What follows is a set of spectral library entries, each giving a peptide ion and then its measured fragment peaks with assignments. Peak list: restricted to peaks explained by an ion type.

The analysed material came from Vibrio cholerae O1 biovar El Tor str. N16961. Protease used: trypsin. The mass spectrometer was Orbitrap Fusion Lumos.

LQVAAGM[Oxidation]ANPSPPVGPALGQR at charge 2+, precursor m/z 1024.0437
175.12 5 y(1)
205.06 2 int. GM[Oxidation]
225.12 3 b(2)-NH3
242.15 24 b(2)
276.10 5 int. AGM[Oxidation]
299.17 3 int. QVA
303.18 2 y(2)
333.12 2 int. M[Oxidation]AN
341.22 10 b(3)
347.14 5 int. AAGM[Oxidation]
360.20 9 y(3)
370.21 2 int. QVAA
390.14 2 int. GM[Oxidation]AN
412.26 6 b(4)
455.30 2 a(5)
473.29 4 y(4)
483.29 2 b(5)
496.29 6 y(10)²⁺
540.31 2 b(6)
623.35 2 b(7)-CH4SO
641.37 10 y(6)
687.35 3 b(7)
698.40 24 y(7)
758.38 3 b(8)
797.47 2 y(8)
808.43 2 b(9)-CH4SO
855.41 3 b(9)-NH3
872.43 4 b(9)
894.52 13 y(9)
974.54 8 y(10)-NH3
991.57 84 y(10)
1078.60 10 y(11)
1157.65 4 y(12)-H2O
1158.63 4 y(12)-NH3
1175.65 100 y(12)
1272.67 3 y(13)-NH3
1289.70 23 y(13)
1360.73 16 y(14)
1500.79 10 y(16)-CH4SO
1507.76 2 y(15)
1564.78 7 y(16)
1571.83 8 y(17)-CH4SO
1635.82 3 y(17)
1642.86 3 y(18)-CH4SO
How sure: 0.99

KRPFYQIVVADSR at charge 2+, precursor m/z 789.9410
101.07 2 Q immonium
112.09 2 R-NH3 immonium
136.08 2 Y immonium
157.11 1 y(1)-H2O
158.09 2 y(1)-NH3
175.12 9 y(1)
244.14 1 y(2)-H2O
245.13 6 y(2)-NH3
262.15 100 y(2)
268.18 17 b(2)-NH3
285.20 14 b(2)
360.15 2 y(3)-NH3
408.19 2 int. PFY
431.19 1 y(4)-NH3
467.27 2 b(7)²⁺
516.80 1 b(8)²⁺
536.25 3 int. PFYQ
547.28 2 y(5)
646.36 3 y(6)
647.84 2 y(11)²⁺
649.34 3 int. PFYQI
717.38 2 y(12)-NH3²⁺
725.90 3 y(12)²⁺
748.40 2 int. PFYQIV
759.43 3 y(7)
780.94 4 prec-H2O²⁺
781.43 12 prec-NH3²⁺
820.44 2 b(6)
887.50 3 y(8)
933.53 2 b(7)
1004.61 2 a(8)
1032.60 4 b(8)
1050.56 5 y(9)
1131.67 3 b(9)
1197.63 2 y(10)
1294.68 38 y(11)
1300.70 3 b(11)-NH3
1317.73 67 b(11)
1404.77 2 b(12)
How sure: 0.99